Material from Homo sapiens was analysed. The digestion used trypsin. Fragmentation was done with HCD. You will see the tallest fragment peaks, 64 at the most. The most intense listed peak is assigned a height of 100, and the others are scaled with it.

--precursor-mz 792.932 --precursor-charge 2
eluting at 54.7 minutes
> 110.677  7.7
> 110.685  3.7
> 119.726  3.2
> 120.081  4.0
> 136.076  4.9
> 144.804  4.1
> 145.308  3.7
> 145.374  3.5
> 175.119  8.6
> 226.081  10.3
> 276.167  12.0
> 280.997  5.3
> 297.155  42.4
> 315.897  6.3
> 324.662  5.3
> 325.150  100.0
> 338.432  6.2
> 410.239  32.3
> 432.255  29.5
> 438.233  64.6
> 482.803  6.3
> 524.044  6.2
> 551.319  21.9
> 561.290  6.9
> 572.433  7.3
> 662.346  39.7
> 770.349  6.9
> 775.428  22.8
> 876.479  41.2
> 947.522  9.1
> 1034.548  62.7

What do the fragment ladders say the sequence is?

Given a precursor m/z of 792.932 and a charge of 2+, the neutral mass equals 1583.849 Da.

From a start of water plus a proton (19.018), the y ions read from the C-terminal end:
y1 175.119: +156.101 = R
y2 276.167: +101.048 = T
y? 432.255: +156.088 = possibly R, or G + V (order not shown)
y? 662.346: +230.091 = possibly E + T, or M + V (order not shown)
y? 775.428: +113.082 = L/I
y? 876.479: +101.051 = T
y? 947.522: +71.043 = A
y? 1034.548: +87.026 = S
Delta mass, final y ion to intact peptide (MH+): 550.31 = a stretch that the mass alone does not identify

b series, N-terminal residue first, counted from a proton (1.007):
b? 226.081: +225.074 = a stretch that the mass alone does not identify
b? 325.150: +99.069 = V
b? 438.233: +113.083 = L/I
b? 551.319: +113.086 = L/I

That gives [225.074 Da]VLLSATL[230.091 Da][156.088 Da]TR; these steps do not settle the rest. Any L could be I.

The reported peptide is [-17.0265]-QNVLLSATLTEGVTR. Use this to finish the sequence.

- [-17.0265]-QN: calculated 225.075, observed 225.074
- TE: calculated 230.090, observed 230.091
- GV: calculated 156.090, observed 156.088
Calculated mass 1583.852 Da; observed 1583.849 Da.

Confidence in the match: firm
What each peak is: y1 at 175.119; b2 at 226.081; y2 at 276.167; a3 at 297.155; b3 at 325.150; a4 at 410.239; y4 at 432.255; b4 at 438.233; b5 at 551.319; y6 at 662.346; y7 at 775.428; y8 at 876.479; y9 at 947.522; y10 at 1034.548